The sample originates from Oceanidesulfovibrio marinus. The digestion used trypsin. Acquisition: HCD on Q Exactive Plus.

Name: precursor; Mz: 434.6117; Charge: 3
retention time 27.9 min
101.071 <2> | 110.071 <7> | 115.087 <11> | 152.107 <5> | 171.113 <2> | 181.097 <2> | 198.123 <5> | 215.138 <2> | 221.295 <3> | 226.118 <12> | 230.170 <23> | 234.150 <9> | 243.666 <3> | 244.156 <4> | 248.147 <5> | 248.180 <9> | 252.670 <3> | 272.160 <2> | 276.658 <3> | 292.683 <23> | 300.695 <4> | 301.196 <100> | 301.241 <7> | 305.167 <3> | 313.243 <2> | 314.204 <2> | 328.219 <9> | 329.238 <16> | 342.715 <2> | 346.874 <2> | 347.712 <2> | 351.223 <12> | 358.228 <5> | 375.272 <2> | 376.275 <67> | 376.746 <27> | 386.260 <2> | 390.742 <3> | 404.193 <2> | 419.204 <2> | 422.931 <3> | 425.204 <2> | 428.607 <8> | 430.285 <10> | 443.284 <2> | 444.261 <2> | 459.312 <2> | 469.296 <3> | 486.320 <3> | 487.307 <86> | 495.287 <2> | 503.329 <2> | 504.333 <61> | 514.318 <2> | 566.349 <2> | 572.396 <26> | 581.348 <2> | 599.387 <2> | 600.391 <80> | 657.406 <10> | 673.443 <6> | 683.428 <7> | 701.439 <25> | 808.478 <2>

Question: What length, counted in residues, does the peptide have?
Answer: Number of residues: 8.

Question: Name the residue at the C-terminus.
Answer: K = lysine.

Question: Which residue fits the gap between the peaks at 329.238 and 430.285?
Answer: For a gap of 101.047, the match is threonine (T), with residue mass 101.048.

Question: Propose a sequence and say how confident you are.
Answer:
1) [TMT6plex]-VTGLTPQK[TMT6plex]: near certain, 99%

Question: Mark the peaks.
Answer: Q immonium 101.071; internal-GL 171.113; internal-PQ-CO 198.123; internal-LT 215.138; internal-PQ 226.118; intact tag 230.170; y2-NH3²⁺ 244.156; y2²⁺ 252.670; internal-TGL 272.160; y3-NH3²⁺ 292.683; y3²⁺ 301.196; a1 301.241; b1 329.238; y4-H2O²⁺ 342.715; y1 376.275; precursor-H2O³⁺ 428.607; b2 430.285; a3 459.312; b3-H2O 469.296; y2-H2O 486.320; b3 487.307; y2 504.333; a4 572.396; b4 600.391; a5 673.443; b5-H2O 683.428; b5 701.439

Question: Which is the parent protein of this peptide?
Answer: Flavin reductase family protein (DQK91_03870, A0A6P1ZL31), residues 94 to 101.